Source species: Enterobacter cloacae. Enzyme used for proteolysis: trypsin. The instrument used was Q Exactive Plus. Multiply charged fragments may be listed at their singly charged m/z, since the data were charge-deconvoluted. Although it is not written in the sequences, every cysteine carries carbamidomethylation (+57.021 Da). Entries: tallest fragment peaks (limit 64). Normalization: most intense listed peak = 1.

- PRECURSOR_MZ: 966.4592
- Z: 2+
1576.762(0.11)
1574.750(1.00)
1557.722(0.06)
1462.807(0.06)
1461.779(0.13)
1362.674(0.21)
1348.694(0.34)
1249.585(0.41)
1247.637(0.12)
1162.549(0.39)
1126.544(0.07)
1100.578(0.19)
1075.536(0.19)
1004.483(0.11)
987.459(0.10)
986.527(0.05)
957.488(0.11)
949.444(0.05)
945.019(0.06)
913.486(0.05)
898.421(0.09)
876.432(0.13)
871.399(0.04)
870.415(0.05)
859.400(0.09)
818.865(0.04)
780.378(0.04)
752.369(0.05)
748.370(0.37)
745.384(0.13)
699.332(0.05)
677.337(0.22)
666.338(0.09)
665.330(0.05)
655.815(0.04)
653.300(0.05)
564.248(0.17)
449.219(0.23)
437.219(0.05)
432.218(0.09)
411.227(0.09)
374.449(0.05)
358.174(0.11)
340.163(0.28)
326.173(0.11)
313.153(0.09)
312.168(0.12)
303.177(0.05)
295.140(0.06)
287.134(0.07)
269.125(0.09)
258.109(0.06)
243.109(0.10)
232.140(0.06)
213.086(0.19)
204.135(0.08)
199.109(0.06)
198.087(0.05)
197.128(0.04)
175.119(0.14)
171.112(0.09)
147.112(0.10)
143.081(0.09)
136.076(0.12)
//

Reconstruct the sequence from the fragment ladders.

Since the precursor at m/z 966.4592 has charge 2+, its neutral mass is 1930.904 Da.

y series, read from the C-terminus, starting from water plus a proton (19.018):
y1 147.112: +128.094 = K
y2 204.135: +57.023 = G
y4 449.219: +245.084 = a gap that could be M + N
y5 564.248: +115.029 = D
y6 677.337: +113.089 = L/I
y7 748.370: +71.033 = A
y8 876.432: +128.062 = Q
y9 1004.483: +128.051 = Q
y10 1075.536: +71.053 = A
y11 1162.549: +87.013 = S
y12 1249.585: +87.036 = S
y13 1362.674: +113.089 = L/I
y15 1574.750: +212.076 = a gap that could be D + P
Remainder from the last y ion to MH+: 357.16 = a stretch of undetermined residues

Starting from a proton (1.007), the b series reads from the N-terminus:
b2 143.081: +142.074 = a gap consistent with A + A
b? 358.174: +215.093 = a gap that could be N + T, or Q + S

So far the sequence reads [gap 142.074][gap 215.093][gap 212.076]LSSAQQALD[gap 245.084]GK, with masses in place of the unread parts. Leu and Ile weigh the same, so both are written L.

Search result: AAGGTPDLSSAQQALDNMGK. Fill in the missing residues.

AA accounts for the 142.074 gap (calc. 142.074).
GGT accounts for the 215.093 gap (calc. 215.091).
PD accounts for the 212.076 gap (calc. 212.080).
NM accounts for the 245.084 gap (calc. 245.083).
Calculated mass 1930.905 Da; observed 1930.904 Da.

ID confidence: very high, 99%
Interpreted peaks:
b2	143.081
y1	147.112
int TP-CO	171.112
int TP	199.109
y2	204.135
int PD	213.086
int SAQ-H2O	269.125
int SAQ	287.134
int GGTP	313.153
int PDL	326.173
b5-H2O	340.163
b5	358.174
b6-H2O	437.219
y4	449.219
y5	564.248
b8-H2O	665.330
y6	677.337
y7	748.370
b9-H2O	752.369
y8-NH3	859.400
y8	876.432
y9-NH3	987.459
y9	1004.483
y10	1075.536
y11	1162.549
y12	1249.585
y13	1362.674
y15-NH3	1557.722
y15	1574.750